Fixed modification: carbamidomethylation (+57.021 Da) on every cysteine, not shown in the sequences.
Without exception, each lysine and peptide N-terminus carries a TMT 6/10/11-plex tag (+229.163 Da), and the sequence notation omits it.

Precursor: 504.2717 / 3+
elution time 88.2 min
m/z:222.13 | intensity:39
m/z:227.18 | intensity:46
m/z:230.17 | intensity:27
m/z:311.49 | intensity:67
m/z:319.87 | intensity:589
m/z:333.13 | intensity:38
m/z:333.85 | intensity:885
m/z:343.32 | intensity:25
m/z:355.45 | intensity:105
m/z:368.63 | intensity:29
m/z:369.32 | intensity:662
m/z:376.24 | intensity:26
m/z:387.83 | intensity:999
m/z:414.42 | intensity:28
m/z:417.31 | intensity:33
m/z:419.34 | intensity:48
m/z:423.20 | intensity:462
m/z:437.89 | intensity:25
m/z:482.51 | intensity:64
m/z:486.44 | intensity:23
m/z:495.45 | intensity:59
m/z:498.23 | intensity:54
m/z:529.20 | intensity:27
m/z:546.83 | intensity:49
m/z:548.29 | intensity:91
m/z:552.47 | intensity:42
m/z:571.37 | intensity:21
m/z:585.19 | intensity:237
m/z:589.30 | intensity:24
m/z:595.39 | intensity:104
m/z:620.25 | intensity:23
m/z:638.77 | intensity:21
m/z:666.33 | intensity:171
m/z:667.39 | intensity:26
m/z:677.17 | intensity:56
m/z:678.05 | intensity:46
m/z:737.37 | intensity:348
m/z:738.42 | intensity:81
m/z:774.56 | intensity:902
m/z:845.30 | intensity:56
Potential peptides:
1. LWHAPEEFPR - 99%
PTMs: only the fixed ones
Elemental formula: C69[13C]4H104N17[15N]O17
Matched intensity: 77%
Cleavages seen: 8 of 9
Source protein: DUF4380 domain-containing protein (PAPYR_3142, A0ABQ8UMW6)
Residues: 69-78
Organism: Paratrimastix pyriformis
Precursor neutral mass: 1509.793 Da
Residues whose order the peaks leave open: P9-R10
Assigned peaks: 387.83 [y6++] | 774.56 [y6] | 333.85 [b3++] | 369.32 [b4++] | 423.20 [y7++] | 737.37 [b4] | 585.19 [y9++] | 666.33 [b3] | 548.29 [y4] | 738.42 [b4 isotope] | 845.30 [y7] | 677.17 [y5] | 546.83 [b7++] | 419.34 [y3] | 529.20 [b2] | 667.39 [b3 isotope] | 343.32 [b1] | 620.25 [b8++]

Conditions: Taxon: Paratrimastix pyriformis. Recorded for this sample: material: cells; tmt channels: differential centrifugation subcellular fractions (LOPIT). Protein digestion was performed with trypsin. Instrument: Orbitrap Fusion, CID. MS2 resolution: low (0.5 m/z tolerance).